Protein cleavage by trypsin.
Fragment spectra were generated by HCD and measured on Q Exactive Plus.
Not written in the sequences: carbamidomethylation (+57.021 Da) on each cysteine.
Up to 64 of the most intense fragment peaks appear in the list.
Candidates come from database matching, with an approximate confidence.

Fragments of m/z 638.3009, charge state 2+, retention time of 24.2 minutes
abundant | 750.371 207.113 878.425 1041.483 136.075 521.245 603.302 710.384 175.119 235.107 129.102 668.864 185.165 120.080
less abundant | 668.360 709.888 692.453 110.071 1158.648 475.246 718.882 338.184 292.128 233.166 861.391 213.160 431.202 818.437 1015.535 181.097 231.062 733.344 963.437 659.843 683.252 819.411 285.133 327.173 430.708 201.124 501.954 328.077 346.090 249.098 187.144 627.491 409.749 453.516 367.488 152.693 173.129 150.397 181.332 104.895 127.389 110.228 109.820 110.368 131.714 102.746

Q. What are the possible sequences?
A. SFYQFQHYR
Certainty: very high

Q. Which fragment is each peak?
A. y5 750.37; a2 207.11; y6 878.43; y7 1041.48; imm. Y 136.08; y7²⁺ 521.25; y4 603.30; y1 175.12; b2 235.11; imm. F 120.08; imm. H 110.07; y3 475.25; y2 338.18; internal YQ 292.13; y6-NH3 861.39; y6-NH3²⁺ 431.20; y5-NH3 733.34

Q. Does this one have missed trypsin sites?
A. Missed cleavages: none.

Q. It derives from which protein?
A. Exosome RNA helicase MTR4 (MTREX, P42285), residues 588 to 596.

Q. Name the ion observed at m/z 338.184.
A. The identity of the m/z 338.184 peak is y2: the last 2 residues (YR), charge 1+.

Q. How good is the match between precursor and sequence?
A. The calculated m/z is 638.2989, so the error is +3.1 ppm.